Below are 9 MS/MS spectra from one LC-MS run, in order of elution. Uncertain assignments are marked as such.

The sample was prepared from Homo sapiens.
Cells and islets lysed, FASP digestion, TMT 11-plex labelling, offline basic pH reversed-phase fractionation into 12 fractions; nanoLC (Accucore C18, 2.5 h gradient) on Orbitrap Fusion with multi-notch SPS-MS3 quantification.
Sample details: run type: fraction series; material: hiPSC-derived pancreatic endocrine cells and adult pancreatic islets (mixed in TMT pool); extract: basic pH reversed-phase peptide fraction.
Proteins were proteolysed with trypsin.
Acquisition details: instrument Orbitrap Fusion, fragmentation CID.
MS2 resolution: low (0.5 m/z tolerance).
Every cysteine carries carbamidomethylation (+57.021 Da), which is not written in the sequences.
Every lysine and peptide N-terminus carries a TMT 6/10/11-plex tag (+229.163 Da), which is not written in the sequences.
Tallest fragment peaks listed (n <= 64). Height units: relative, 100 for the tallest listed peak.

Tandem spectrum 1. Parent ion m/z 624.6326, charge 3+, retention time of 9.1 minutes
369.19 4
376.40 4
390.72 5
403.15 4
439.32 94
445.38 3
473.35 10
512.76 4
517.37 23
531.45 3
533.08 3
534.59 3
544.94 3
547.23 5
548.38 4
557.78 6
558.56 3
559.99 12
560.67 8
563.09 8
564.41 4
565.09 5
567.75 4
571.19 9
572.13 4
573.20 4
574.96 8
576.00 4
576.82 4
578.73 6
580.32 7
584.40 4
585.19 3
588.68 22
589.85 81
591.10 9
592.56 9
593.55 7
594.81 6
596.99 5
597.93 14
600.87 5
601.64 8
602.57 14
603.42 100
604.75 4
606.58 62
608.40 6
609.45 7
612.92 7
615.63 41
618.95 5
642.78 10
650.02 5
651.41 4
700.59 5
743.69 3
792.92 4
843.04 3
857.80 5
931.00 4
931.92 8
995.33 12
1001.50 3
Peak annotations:
y1	376.40
b5^2	439.32
a2	445.38
y2 or b2	473.35
b7^2	592.56
b3	602.57
y6	995.33
Call: RSECN(deam)M(ox)CNTPK, 0.98
Elemental formula: C68[13C]8H128N20[15N]2O26S3 | Explained intensity: 19%

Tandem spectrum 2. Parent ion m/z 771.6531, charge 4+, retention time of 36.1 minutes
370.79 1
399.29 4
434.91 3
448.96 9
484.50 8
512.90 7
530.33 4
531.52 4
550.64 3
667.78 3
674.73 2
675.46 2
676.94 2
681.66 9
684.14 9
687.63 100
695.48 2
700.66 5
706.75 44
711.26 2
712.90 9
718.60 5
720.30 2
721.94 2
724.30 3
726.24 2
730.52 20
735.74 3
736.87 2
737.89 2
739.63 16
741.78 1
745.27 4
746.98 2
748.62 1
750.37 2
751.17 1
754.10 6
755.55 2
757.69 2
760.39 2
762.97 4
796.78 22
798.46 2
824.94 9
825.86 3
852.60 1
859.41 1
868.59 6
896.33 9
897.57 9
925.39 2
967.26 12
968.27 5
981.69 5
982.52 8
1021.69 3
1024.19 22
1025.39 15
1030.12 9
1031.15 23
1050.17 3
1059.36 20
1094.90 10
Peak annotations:
y20^3	687.63
y21^3	706.75
y15^2	824.94
y16^2	868.59
b8	896.33
b9	967.26
b9 isotope	968.27
b10	1024.19
b10 isotope	1025.39
y20^2	1030.12
y21^2	1059.36
y22^2	1094.90
Call: GEGGPP(ox)GVAGPP(ox)GGSGPAGPP(ox)GPQGVKGER, 0.30

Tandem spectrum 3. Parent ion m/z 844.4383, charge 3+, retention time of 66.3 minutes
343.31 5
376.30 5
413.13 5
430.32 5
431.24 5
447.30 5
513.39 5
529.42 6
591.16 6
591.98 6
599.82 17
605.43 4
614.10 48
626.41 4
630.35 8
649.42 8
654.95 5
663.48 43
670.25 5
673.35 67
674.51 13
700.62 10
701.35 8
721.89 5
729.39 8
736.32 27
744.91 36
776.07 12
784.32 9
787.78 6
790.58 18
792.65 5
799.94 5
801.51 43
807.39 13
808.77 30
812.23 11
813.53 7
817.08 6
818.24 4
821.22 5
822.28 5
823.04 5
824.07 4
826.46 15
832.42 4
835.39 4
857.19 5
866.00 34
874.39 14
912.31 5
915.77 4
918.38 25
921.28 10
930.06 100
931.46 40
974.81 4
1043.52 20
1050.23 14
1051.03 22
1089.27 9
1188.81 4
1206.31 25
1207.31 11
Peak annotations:
y1	376.30
b2-H2O	413.13
y2-NH3	430.32
b2	431.24
y2	447.30
b9^2	614.10
b10^2	663.48
y4	673.35
y4 isotope	674.51
y10^2	721.89
b11-NH3^2 or b11-H2O^2	736.32
b11^2	744.91
y5-NH3	784.32
y5 or b12^2	801.51
y12^2	807.39
b13^2	866.00
b6	918.38
b14^2	930.06
y7	1043.52
y16^2	1051.03
b8	1089.27
Call: SNVCIN(deam)GNHVYLEQPEAK, 0.98
Elemental formula: C104[13C]8H177N27[15N]2O35S | Explained intensity: 58%

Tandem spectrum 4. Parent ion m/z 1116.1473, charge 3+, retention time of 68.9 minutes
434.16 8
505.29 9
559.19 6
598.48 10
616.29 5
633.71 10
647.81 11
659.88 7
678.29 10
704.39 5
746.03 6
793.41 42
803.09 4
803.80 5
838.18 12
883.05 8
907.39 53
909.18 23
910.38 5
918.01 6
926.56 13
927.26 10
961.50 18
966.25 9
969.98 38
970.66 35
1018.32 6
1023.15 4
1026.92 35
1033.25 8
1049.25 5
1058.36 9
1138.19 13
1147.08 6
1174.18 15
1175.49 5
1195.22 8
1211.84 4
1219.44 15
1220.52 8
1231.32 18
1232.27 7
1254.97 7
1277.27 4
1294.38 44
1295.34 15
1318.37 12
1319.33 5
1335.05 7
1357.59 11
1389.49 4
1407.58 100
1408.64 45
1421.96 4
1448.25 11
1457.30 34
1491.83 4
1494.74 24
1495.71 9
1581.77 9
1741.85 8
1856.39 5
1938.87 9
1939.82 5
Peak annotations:
y4	434.16
y5	505.29
y10^2	559.19
b11^2	647.81
y13^2	659.88
b4	678.29
y15^2	746.03
y7	793.41
y16^2	803.09
b5	838.18
y17^2	883.05
y8	907.39
b6	909.18
b6 isotope	910.38
y18^2	926.56
y19-H2O^2 or y19-NH3^2	961.50
b7	966.25
y19^2	969.98
b8	1023.15
y20^2	1026.92
b19-H2O^2	1049.25
b19^2	1058.36
b9	1138.19
y11	1174.18
b10	1195.22
y25^2	1219.44
y12	1231.32
y12 isotope	1232.27
y26^2	1254.97
b11	1294.38
b11 isotope	1295.34
y13	1318.37
y13 isotope	1319.33
y27^2	1335.05
b25^2	1357.59
b12-H2O	1389.49
b12	1407.58
b12 isotope	1408.64
b27-H2O^2	1448.25
b27^2	1457.30
b13	1494.74
b13 isotope	1495.71
b14	1581.77
b16	1856.39
Call: TSM(ox)ICAGGDGVISSCN(deam)GDSGGPLNCQASDGR, 0.90
Elemental formula: C126[13C]4H213N40[15N]O54S4 | Explained intensity: 83%

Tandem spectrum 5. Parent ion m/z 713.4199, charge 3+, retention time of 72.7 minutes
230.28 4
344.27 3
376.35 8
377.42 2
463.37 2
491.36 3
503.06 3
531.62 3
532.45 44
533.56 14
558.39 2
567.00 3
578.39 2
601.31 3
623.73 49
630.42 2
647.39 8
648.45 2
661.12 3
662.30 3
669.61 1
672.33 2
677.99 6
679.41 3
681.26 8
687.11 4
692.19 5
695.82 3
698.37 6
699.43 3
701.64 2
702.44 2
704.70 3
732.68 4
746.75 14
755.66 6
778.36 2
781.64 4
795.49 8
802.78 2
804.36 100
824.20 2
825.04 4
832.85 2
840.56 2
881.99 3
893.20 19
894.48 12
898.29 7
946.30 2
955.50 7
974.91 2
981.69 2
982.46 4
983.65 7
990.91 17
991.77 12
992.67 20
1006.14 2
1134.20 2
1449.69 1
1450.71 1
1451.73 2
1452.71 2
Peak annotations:
b1	344.27
y1	376.35
y1 isotope	377.42
b2	491.36
y5^2	503.06
y3	532.45
y3 isotope	533.56
y6^2	567.00
b3	578.39
y7^2	623.73
y4	647.39
y4 isotope	648.45
b4	679.41
y8^2	681.26
b9^2	746.75
b5	778.36
b10^2	804.36
b12^2	881.99
b6	893.20
y12^2	898.29
Call: NFSTVDIQKN(deam)GVK, 0.99
Elemental formula: C87[13C]12H163N20[15N]3O28 | Explained intensity: 62%

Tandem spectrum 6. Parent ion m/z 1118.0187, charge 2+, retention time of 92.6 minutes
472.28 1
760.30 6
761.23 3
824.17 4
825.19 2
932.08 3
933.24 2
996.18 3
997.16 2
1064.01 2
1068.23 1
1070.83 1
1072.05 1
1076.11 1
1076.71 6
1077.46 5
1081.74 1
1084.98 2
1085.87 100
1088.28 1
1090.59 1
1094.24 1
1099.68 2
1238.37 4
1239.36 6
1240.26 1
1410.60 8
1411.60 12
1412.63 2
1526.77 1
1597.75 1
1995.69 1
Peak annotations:
b6	824.17
b6 isotope	825.19
b8	996.18
b8 isotope	997.16
y10	1238.37
y12	1410.60
Call: SSSM(ox)ADGDNSYCLEAIIR via the M+1 peak, 0.50 or SSSM(ox)ADGDN(deam)SYCLEAIIR, 0.05
The extra dalton could be deamidation or an isotope peak.

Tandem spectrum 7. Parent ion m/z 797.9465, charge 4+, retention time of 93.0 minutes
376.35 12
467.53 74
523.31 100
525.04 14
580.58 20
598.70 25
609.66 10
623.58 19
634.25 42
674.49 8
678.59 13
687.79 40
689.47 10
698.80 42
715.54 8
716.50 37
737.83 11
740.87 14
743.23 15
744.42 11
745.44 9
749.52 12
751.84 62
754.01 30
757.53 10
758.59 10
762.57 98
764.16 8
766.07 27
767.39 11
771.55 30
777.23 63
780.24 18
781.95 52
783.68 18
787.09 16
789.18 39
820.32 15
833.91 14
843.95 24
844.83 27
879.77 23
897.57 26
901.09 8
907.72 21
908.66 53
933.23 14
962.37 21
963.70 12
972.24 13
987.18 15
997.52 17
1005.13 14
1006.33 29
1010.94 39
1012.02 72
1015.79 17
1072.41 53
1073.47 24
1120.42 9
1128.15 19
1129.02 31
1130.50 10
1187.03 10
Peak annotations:
y1	376.35
y4^2	467.53
b5^2	523.31
y5^2	525.04
b6^2	580.58
b2 or y2-H2O	715.54
b10^2	751.84
y9^2	762.57
b11^2	833.91
y10^2	843.95
y11^2	879.77
b12^2	897.57
b13^2	962.37
y13^2	972.24
b14^2	997.52
y14^2	1015.79
b16^2	1129.02
y16^2	1130.50
y17^2	1187.03
Call: KQTIDN(deam)SQGAYQEAFDISKK, 0.80 or KQ(deam)TIDNSQGAYQEAFDISKK, 0.10
Same sequence; the site is what is uncertain.

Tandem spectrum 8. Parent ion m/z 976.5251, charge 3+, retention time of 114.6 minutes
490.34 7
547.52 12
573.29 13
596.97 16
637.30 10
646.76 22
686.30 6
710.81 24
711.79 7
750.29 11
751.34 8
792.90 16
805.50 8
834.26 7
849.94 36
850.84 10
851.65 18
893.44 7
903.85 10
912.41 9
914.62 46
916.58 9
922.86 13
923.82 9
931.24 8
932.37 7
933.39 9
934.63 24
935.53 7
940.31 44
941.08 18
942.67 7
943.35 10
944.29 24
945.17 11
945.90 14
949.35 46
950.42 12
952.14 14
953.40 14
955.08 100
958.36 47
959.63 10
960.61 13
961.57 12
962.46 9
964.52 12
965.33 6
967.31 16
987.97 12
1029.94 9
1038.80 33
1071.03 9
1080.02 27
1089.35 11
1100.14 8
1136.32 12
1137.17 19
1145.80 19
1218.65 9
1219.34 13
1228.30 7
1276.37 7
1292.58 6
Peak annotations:
y2	490.34
b5^2	547.52
b6^2	596.97
y3	637.30
y4	750.29
b9^2	792.90
b10^2	849.94
y5	851.65
b11^2	914.62
b12^2	987.97
b13^2	1038.80
b14-H2O^2 or y16-H2O^2	1080.02
b14^2 or y16^2	1089.35
b15^2	1145.80
b16^2	1219.34
b17^2	1276.37
Call: KYSQQVVEYDEFTTLM(ox)NK via the M+1 peak, 0.99
Elemental formula: C123[13C]12H211N26[15N]3O40S | Explained intensity: 29%

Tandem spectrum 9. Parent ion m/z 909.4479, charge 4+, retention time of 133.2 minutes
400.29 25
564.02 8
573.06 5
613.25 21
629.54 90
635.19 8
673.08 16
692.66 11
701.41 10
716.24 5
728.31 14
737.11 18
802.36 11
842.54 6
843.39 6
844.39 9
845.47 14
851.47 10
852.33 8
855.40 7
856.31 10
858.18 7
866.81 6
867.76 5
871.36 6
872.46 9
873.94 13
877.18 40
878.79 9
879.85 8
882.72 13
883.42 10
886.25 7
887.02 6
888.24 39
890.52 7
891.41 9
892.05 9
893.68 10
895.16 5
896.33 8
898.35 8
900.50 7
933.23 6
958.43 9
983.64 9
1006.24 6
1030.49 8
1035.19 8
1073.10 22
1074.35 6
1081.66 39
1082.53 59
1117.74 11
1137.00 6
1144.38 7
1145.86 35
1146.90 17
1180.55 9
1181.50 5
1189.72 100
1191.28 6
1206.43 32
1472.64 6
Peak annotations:
b2	400.29
b11^2	629.54
y6	635.19
b12^2	673.08
b5	701.41
b14^2	737.11
a7	844.39
b7-NH3	855.40
b7	872.46
b9	1030.49
y22-H2O^2	1073.10
y22^2	1081.66
y23^2	1117.74
y24-H2O^2	1137.00
y24^2	1145.86
y25-H2O^2	1180.55
y25^2	1189.72
b14	1472.64
Call: GIPGFGNTGNISGAPVTYPSAGAQGVNNTASGN(deam)NSR, 0.40 or GIPGFGNTGNISGAPVTYPSAGAQGVNNTASGNN(deam)SR, 0.30 or GIPGFGNTGNISGAPVTYPSAGAQGVN(deam)NTASGNNSR, 0.05 or GIPGFGNTGNISGAPVTYPSAGAQGVNN(deam)TASGNNSR, 0.05
Same sequence; the site is what is uncertain.